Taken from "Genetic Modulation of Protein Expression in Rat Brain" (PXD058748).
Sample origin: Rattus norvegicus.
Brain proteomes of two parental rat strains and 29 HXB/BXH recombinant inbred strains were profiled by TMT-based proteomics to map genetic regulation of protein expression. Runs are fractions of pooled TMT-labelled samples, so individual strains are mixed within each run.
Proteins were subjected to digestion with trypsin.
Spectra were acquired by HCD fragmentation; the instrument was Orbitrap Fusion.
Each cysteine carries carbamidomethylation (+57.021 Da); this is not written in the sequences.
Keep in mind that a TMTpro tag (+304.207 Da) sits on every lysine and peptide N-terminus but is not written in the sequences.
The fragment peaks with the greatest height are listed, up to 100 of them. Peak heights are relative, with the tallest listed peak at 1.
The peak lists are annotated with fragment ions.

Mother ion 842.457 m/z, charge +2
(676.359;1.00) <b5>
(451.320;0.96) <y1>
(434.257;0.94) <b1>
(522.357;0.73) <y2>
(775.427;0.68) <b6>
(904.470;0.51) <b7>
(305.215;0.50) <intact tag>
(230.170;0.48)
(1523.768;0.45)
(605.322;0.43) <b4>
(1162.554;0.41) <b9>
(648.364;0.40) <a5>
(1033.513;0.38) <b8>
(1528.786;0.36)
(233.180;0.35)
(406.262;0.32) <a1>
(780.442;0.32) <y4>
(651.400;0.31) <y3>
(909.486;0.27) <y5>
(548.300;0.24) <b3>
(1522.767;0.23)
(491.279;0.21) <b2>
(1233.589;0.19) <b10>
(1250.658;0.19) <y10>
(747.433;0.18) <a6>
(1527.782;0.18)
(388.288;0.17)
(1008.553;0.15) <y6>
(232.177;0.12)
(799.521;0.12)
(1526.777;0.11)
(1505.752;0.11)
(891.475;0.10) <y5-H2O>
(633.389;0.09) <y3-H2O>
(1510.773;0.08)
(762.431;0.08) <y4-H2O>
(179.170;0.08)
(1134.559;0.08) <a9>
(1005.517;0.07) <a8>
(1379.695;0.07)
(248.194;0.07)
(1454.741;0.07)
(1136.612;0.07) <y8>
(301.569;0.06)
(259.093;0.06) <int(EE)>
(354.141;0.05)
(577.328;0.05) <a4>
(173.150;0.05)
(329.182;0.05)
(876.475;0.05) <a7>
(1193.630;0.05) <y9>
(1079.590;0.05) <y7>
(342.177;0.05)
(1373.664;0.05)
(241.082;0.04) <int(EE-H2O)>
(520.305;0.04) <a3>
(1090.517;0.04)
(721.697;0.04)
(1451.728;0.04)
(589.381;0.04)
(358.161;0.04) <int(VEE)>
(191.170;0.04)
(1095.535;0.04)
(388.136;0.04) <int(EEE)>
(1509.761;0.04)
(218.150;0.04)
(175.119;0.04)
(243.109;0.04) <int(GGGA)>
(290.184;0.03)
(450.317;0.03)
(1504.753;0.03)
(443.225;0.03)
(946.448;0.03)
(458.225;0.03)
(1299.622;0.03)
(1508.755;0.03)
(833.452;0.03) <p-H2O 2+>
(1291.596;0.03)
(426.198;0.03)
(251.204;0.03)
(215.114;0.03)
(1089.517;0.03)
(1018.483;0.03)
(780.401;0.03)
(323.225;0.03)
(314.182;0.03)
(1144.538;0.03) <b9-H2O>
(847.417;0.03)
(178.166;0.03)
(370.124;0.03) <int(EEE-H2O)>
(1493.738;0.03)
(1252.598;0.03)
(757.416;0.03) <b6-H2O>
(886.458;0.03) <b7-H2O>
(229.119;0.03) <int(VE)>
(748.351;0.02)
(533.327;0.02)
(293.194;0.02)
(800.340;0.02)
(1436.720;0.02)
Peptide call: EGGGAVEEEAK [firm]
Formula: C59[13C]14H120N14[15N]4O26; Matched intensity: 70%; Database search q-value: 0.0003; Protein match: SWI/SNF related, matrix associated, actin dependent regulator of chromatin, subfamily c, member 2 (Smarcc2, D4A510); Protein positions: 808-818; Observed mass: 1682.899 Da; Order not fixed by the main ion series: none